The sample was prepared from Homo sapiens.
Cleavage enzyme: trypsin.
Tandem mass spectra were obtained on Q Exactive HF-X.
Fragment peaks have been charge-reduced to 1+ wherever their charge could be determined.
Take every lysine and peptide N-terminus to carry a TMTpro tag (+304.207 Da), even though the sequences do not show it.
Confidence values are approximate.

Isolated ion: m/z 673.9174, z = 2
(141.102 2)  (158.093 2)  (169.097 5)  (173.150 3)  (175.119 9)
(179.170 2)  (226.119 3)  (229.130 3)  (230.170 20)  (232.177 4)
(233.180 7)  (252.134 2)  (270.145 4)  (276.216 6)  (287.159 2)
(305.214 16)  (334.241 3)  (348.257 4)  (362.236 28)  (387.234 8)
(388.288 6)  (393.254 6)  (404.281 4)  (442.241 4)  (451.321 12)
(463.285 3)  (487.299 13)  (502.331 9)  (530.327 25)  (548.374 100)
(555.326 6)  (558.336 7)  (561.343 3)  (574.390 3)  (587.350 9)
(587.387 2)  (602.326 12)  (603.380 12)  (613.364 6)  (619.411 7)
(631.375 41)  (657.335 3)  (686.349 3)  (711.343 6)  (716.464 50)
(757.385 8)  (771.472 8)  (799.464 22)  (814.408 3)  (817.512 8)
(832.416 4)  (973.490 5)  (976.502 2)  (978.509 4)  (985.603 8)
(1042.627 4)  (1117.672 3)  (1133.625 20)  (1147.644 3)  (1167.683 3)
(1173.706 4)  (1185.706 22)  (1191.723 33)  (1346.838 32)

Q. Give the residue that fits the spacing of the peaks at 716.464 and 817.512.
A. Gap of 101.048 observed, consistent with residue mass 101.048 for threonine (T).

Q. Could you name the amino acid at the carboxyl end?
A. Lysine, written K.

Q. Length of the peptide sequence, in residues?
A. 8 residues in total.

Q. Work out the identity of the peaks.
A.
ion	m/z
int PA-CO	141.102
int PA	169.097
int PAT-H2O	252.134
int PAT	270.145
tag ion	305.214
a1+	334.241
b1+	362.236
y1+	451.321
a3+	502.331
b3+	530.327
y2+	548.374
a4+	603.380
b4-H2O+	613.364
y3+	619.411
b4+	631.375
y4+	716.464
a6+	771.472
b6+	799.464
y5+	817.512
y7+	985.603
prec+	1346.838

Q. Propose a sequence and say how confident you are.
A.
1. GPATPAPK (almost certain)

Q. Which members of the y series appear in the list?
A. y1, y2, y3, y4, y5 and y7.

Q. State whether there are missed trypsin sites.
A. No.

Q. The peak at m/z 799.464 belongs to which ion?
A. Ion: b6+. m/z: 799.464. Corresponds to the first 6 residues (GPATPA), charge 1+.